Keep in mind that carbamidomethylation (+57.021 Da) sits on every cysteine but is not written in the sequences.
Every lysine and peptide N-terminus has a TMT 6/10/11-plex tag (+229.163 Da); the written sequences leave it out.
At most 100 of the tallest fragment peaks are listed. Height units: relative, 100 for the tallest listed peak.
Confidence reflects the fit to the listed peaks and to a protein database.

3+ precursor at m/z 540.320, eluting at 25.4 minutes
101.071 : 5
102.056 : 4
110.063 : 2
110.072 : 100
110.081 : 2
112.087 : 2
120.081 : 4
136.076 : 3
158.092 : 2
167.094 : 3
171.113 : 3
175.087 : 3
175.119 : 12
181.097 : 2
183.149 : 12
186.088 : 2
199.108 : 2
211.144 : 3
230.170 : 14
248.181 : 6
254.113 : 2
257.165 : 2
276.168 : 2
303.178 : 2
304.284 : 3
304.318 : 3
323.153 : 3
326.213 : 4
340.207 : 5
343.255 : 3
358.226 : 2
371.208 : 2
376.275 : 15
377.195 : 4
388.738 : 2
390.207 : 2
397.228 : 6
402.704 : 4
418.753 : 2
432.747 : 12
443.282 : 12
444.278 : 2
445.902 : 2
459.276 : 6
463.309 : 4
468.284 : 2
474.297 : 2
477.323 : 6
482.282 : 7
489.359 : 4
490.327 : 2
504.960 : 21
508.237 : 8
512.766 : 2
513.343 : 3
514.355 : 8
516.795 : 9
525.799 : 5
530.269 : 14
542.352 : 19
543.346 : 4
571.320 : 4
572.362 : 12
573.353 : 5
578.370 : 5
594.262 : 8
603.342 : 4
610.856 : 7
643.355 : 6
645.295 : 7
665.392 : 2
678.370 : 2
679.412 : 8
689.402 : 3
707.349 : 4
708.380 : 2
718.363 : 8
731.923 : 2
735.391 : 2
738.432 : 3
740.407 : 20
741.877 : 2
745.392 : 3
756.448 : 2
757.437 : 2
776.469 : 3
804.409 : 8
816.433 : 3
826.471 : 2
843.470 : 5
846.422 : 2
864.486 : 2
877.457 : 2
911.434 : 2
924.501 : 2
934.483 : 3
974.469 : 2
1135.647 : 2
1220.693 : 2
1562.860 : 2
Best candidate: QTLPSSPTTTK (prob. 0.90)
PTMs: only the fixed ones
Calculated monoisotopic mass: 1617.9343 Da
Share of listed intensity explained: 16%
Backbone bonds with an ion: 9 of 10
Protein: Neuro-oncological ventral antigen 1, isoform CRA_b (Nova1, A6HBF6)
Position in protein: 149-159
Order not shown by the fragments: P4-S5
Fragment matches: 376.275 y_1 +K; 477.323 y_2 +T; 578.370 y_3 +T; 679.412 y_4 +T; 340.207 y_4++; 776.469 y_5 +P; 388.738 y_5++; 358.226 b_1 +Q; 459.276 b_2 +T; 572.362 b_3 +L; 756.448 b_5 +PS; 843.470 b_6 +S; 738.432 b_5-H2O; 101.071 immonium Q; 230.170 whole tag
Likely co-fragmented peptide: VNVHGGAVSLGHPIGM(ox)SGAR/4 at m/z 541.04, with 175.119 y_1; 303.178 y_3; 390.207 y_4; 443.282 b_2; 542.352 b_3; 594.262 y_6; 707.349 y_7; 864.486 b_7; 1220.693 b_11

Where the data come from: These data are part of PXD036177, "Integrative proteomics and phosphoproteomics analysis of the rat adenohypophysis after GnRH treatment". The sample is from Rattus norvegicus. Experimental condition: material: adenohypophysis; multiplexed conditions: negative control and GnRH (gonadorelin) treated. Enzyme used for proteolysis: trypsin. Fragmentation by HCD; spectra measured on Q Exactive HF.